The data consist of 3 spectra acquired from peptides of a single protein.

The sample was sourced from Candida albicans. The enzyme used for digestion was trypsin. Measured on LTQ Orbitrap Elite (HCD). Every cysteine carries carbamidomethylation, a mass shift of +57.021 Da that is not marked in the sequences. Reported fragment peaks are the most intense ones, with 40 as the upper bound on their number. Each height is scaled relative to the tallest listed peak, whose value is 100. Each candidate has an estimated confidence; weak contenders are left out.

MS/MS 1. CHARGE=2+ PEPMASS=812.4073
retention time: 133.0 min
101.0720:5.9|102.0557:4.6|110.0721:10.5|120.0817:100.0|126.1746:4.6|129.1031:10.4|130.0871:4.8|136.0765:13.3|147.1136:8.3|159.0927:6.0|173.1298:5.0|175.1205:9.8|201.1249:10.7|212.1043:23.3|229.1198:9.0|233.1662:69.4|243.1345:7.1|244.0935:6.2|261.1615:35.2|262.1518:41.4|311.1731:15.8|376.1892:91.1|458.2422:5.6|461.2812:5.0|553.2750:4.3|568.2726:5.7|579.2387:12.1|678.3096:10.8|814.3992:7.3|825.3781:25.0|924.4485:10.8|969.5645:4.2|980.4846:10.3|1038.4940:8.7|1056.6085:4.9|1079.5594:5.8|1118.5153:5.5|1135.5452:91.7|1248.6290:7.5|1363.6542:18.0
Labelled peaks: 120.0817 -> imm. F, 1135.5452 -> y10, 376.1892 -> b3, 233.1662 -> a2, 262.1518 -> y2, 261.1615 -> b2, 825.3781 -> y7, 212.1043 -> PN internal, 1363.6542 -> y12, 311.1731 -> PNV internal, 579.2387 -> y5, 678.3096 -> y6, 924.4485 -> y8, 201.1249 -> ID-CO internal, 175.1205 -> y1, 229.1198 -> ID internal, 1038.4940 -> y9, 1248.6290 -> y11, 568.2726 -> y10²⁺, 458.2422 -> PNVF internal, 1118.5153 -> y10-NH3
Leading candidate: FIDLPNVFVSDDSR, probability 99%

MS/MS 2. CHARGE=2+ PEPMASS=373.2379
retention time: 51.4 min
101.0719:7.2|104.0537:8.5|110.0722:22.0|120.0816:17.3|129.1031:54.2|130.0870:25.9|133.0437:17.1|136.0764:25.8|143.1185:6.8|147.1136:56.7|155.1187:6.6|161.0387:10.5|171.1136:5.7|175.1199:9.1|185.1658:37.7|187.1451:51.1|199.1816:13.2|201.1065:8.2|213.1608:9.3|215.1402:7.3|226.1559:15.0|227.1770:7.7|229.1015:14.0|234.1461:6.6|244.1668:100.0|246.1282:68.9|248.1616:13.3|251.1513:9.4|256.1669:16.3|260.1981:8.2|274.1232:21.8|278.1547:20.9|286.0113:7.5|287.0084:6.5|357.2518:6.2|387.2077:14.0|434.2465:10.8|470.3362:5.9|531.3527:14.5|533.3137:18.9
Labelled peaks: 147.1136 -> y1, 129.1031 -> y1-H2O, 185.1658 -> a2, 130.0870 -> y1-NH3, 278.1547 -> y2, 533.3137 -> y5, 256.1669 -> VVG internal, 387.2077 -> VGVM internal, 434.2465 -> y4, 213.1608 -> b2, 104.0537 -> imm. M
Leading candidate: LVVGVMK, probability 95%

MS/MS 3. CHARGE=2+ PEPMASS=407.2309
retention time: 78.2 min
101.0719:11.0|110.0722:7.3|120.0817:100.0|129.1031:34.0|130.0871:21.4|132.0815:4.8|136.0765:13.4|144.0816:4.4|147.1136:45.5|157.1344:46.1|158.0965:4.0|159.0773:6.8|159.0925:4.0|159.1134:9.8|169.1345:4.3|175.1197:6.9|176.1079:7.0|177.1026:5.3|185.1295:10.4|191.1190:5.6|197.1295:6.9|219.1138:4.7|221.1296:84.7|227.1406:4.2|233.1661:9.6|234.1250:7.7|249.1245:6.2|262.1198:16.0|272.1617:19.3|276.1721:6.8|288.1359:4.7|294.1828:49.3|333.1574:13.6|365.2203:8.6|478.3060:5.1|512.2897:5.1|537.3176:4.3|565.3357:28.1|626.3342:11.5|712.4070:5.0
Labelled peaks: 120.0817 -> imm. F, 221.1296 -> a2, 294.1828 -> y2, 157.1344 -> AL-CO internal, 147.1136 -> y1, 129.1031 -> y1-H2O, 565.3357 -> y5, 130.0871 -> y1-NH3, 272.1617 -> SAL internal, 185.1295 -> AL internal, 159.0773 -> SA internal, 276.1721 -> y2-H2O, 249.1245 -> b2, 478.3060 -> y4, 712.4070 -> y6
Leading candidate: TFSALFK, probability 98%

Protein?
Nucleoporin (CAALFM_CR00230WA, A0A1D8PRM4).